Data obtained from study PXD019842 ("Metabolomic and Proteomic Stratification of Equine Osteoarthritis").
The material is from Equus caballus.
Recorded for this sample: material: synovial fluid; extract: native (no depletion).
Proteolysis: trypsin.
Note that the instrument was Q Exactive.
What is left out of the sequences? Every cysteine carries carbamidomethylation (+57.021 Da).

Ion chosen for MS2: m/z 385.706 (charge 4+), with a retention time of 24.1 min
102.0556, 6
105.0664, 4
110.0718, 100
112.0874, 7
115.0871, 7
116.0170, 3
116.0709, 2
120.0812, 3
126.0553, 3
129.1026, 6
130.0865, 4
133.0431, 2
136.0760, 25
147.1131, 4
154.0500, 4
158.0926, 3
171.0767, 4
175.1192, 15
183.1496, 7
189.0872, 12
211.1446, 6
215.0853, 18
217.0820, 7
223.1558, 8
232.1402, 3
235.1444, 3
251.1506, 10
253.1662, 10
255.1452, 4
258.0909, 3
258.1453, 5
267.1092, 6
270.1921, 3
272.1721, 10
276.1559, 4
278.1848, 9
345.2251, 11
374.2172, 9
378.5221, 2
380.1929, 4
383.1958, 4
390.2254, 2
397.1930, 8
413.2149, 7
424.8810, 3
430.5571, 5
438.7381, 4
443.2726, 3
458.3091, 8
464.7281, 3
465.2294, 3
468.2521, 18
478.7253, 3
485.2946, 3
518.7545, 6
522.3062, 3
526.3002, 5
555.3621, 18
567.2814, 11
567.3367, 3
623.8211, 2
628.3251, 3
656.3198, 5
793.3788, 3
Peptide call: HLRPCEYVGRPR
Estimated confidence: 99%
Modified residues: only the fixed ones; Elemental formula: C66H106N24O17S; Monoisotopic mass: 1538.7888 Da; Intensity explained: 56%; Organism: Equus caballus; Precursor neutral mass: 1538.795 Da
Labelled peaks: 175.1192 -> y1 +R | 272.1721 -> y2 +P | 485.2946 -> y4 +GR | 374.2172 -> y6++ +YV | 438.7381 -> y7++ +E | 518.7545 -> y8++ +C | 567.2814 -> y9++ +P | 378.5221 -> y9+++ | 430.5571 -> y10+++ +R | 468.2521 -> y11+++ +L | 251.1506 -> b2 +HL | 793.3788 -> b6 | 397.1930 -> b6++ | 478.7253 -> b7++ +Y | 158.0926 -> y1-NH3 | 255.1452 -> y2-NH3 | 567.3367 -> y5-NH3 | 390.2254 -> b3-NH3 | 223.1558 -> a2 | 258.0909 -> PC internal | 270.1921 -> LR internal | 102.0556 -> imm. E | 110.0718 -> imm. H | 112.0874 -> imm. R-NH3 | 133.0431 -> imm. C(cam) | 136.0760 -> imm. Y